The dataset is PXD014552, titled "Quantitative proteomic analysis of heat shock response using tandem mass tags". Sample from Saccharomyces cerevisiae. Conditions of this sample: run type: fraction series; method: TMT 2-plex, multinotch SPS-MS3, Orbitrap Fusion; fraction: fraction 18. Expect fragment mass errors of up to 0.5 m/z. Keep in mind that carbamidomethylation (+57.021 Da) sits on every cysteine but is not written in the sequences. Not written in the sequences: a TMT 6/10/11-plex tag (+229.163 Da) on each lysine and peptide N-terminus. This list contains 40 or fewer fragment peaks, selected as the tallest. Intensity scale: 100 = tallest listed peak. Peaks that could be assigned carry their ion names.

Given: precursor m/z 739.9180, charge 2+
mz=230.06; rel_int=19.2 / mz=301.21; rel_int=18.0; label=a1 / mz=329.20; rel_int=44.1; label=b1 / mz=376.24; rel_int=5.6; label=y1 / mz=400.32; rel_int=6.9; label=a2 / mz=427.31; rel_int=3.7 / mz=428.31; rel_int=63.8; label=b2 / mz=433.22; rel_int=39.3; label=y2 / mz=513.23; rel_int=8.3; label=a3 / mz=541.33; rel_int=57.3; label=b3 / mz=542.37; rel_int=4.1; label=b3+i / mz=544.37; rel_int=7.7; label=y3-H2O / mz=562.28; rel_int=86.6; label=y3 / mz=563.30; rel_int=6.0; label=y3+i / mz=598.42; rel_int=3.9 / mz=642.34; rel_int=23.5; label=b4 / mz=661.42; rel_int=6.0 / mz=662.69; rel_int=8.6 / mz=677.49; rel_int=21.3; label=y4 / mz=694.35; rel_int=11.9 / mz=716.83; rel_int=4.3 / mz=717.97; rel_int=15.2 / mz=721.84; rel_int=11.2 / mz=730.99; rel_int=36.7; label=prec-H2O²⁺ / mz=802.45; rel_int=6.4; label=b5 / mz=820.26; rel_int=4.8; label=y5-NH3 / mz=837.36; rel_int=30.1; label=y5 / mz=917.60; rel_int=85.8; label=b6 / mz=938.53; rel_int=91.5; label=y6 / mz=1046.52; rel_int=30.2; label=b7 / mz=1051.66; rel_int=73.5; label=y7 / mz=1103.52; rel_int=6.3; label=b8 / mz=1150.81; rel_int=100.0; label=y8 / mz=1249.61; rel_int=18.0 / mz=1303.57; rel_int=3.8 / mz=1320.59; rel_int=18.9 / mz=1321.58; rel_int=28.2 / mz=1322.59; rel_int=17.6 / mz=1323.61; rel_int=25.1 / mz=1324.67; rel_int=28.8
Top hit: VVITCDEGK, probability 99%
PTMs: only the fixed ones | Share of listed intensity explained: 79% | Taxon: Saccharomyces cerevisiae | Neutral mass: 1477.821 Da